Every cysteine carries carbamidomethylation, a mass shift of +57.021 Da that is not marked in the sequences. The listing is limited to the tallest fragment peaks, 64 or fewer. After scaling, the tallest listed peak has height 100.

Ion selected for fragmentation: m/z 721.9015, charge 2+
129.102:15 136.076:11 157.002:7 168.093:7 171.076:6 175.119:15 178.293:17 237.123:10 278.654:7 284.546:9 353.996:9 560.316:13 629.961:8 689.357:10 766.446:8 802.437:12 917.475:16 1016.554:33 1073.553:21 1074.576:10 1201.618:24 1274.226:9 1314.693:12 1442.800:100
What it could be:
1. KLQK[+27.9949]DLEGLSQR (strong)
Calculated mass: 1441.7889 Da | Bonds covered: 8 of 11 | Order taken from the database: G8-Q11
Peak identities: y1 (175.119), y5 (560.316), y6 (689.357), y7 (802.437), y8 (917.475), y9 (1073.553), y10 (1201.618), y11 (1314.693), p (1442.800)

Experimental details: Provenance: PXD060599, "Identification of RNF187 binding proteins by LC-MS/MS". The specimen is from Homo sapiens. Sample conditions: strain: human spermatogonial stem cell line; material: cell lysate immunoprecipitate; treatment: GFP control (anti-Flag IP); genotype: GFP control plasmid; medium: DMEM/F-12 with 10% FBS; extract: anti-Flag immunoprecipitation, in-gel tryptic digest. Protease for the digest: trypsin. MS instrument: Orbitrap Fusion Lumos. These are deconvoluted peaks, so an ion of higher charge, the precursor included, can appear at its 1+ m/z.